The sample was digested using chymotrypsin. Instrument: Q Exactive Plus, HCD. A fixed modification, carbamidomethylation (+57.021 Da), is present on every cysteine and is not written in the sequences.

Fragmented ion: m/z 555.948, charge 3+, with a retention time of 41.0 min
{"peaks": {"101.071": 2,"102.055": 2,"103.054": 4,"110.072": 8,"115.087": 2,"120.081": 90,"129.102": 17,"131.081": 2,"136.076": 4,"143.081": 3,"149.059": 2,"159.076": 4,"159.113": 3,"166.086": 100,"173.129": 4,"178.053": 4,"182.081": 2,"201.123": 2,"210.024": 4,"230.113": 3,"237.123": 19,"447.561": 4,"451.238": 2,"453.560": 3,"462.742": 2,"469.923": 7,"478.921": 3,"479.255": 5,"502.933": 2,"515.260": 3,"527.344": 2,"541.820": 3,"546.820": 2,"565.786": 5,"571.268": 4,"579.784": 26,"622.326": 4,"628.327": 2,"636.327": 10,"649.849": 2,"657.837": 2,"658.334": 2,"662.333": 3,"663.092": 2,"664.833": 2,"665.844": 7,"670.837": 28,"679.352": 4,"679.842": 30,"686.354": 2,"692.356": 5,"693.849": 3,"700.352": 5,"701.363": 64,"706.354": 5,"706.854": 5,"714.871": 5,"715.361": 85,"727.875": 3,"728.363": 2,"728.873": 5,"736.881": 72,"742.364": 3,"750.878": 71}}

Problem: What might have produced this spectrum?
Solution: TSRSNAQRQEISAAF
Match confidence: 99%

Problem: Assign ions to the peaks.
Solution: 101.071 (imm Q), 102.055 (imm E), 115.087 (AA-CO internal), 120.081 (imm F), 131.081 (SA-CO internal), 143.081 (AA internal), 159.076 (SA internal), 166.086 (y1), 173.129 (IS-CO internal), 201.123 (IS internal), 230.113 (SAA internal), 237.123 (y2), 451.238 (b8^2+), 515.260 (b9^2+), 571.268 (b10-NH3^2+), 579.784 (b10^2+), 636.327 (b11^2+), 670.837 (b12-H2O^2+), 679.842 (b12^2+), 706.354 (b13-H2O^2+), 706.854 (b13-H2O^2+ M+1), 715.361 (b13^2+), 742.364 (b14-NH3^2+), 750.878 (b14^2+)

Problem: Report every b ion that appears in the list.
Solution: b8, b9, b10, b11, b12, b13 and b14.